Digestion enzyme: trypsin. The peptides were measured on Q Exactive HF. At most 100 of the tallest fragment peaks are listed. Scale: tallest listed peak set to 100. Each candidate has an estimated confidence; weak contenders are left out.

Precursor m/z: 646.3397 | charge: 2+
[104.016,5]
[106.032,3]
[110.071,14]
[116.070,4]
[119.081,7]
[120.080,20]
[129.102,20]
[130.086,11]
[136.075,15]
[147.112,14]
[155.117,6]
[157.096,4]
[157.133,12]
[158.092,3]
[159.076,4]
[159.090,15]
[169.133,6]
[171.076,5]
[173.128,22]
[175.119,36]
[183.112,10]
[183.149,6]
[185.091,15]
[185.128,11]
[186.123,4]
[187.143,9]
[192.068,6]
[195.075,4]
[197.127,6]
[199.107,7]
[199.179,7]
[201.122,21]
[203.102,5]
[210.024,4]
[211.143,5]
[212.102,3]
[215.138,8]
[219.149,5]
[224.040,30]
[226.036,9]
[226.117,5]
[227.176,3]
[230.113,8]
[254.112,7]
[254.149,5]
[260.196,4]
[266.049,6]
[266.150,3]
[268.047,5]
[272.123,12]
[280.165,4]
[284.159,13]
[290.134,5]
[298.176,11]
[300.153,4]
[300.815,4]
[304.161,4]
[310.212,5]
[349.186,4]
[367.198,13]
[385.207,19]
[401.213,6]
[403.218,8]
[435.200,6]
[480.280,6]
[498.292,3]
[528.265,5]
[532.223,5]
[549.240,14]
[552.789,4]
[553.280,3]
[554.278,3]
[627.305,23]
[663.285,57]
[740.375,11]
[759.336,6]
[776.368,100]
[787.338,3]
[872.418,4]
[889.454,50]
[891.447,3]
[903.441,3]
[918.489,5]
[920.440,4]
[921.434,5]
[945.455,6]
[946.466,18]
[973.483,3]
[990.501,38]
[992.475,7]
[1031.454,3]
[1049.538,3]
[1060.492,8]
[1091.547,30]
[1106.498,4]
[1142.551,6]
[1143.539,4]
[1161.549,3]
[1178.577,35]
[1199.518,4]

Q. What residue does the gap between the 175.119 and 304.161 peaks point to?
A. Taking the difference yields 129.042, in agreement with glutamate (E), residue mass 129.043.

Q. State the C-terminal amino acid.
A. Residue: arginine (R).

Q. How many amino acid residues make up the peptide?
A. 11 amino acid residues.

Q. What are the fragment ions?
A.
- 175.119: y1
- 304.161: y2
- 435.200: y3
- 549.240: y4
- 663.285: y5
- 776.368: y6
- 889.454: y7
- 990.501: y8
- 1091.547: y9
- 1178.577: y10
- 201.122: b2
- 403.218: b4
- 158.092: y1-17
- 759.336: y6-17
- 872.418: y7-17
- 1161.549: y10-17
- 183.112: b2-18
- 284.159: b3-18
- 385.207: b4-18
- 498.292: b5-18
- 173.128: a2
- 185.091: TT-18 internal
- 187.143: TL-28 internal
- 197.127: TL-18 internal
- 199.179: LL-28 internal
- 203.102: TT internal
- 215.138: TL internal
- 227.176: LL internal
- 272.123: STT-18 internal
- 290.134: STT internal

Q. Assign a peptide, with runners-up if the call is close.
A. ISTTLLNNMER (almost certain)

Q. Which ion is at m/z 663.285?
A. The peak at m/z 663.285 is assigned to y5, which represents the last 5 residues (NNMER), charge 1+.

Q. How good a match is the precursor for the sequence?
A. The calculated value is m/z 646.3374, and the resulting error is +3.6 ppm.

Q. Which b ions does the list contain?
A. b2 and b4.

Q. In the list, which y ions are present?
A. y1, y2, y3, y4, y5, y6, y7, y8, y9 and y10.